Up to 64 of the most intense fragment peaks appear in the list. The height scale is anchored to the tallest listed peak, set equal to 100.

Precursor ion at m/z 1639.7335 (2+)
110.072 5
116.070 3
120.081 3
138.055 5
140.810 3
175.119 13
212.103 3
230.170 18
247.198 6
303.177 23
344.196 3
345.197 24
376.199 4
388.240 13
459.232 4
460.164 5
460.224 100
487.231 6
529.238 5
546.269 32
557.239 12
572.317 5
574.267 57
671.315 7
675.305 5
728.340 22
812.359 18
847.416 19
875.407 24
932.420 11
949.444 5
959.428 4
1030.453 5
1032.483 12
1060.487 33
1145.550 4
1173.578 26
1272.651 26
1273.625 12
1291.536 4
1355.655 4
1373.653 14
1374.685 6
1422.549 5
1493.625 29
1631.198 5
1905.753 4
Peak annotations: y1 +R = 175.119, y2 +Q = 303.177, y4 +NE = 546.269, y5 +E = 675.305, y6 +H = 812.359, y7 +F = 959.428, y8 +A = 1030.453, y10 +C[Carbamidomethyl]T = 1291.536, y12 +AM = 1493.625, y16 = 1905.753, b1 +[TMT6plex]-D = 345.197, b2 +D = 460.224, b3 +N = 574.267, b4 +P = 671.315, b5 +G = 728.340, b6 +F = 875.407, b7 +G = 932.420, b8 +Q = 1060.487, b9 +L = 1173.578, b10 +V = 1272.651, y4-NH3 = 529.238, b3-NH3 = 557.239, b11-H2O = 1355.655, a6 = 847.416, prec-NH3^2 = 1631.198, internal-NP = 212.103, internal-PGFGQ = 487.231, imm H = 110.072, imm F = 120.081, whole tag = 230.170
Peptide call: [TMT6plex]-DDNPGFGQLVTPEADAMC[Carbamidomethyl]TAFHENEQR, very strong, 99%
Chemical formula: C135[13C]4H209N38[15N]O49S2; Matched intensity: 83%; Bonds covered: 20 of 26; Organism: Felis catus; Neutral mass: 3277.452 Da

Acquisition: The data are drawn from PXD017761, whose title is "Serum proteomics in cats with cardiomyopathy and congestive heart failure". Species: Felis catus. Experimental condition: material: serum. Digested with trypsin. Instrument for these spectra: Q Exactive.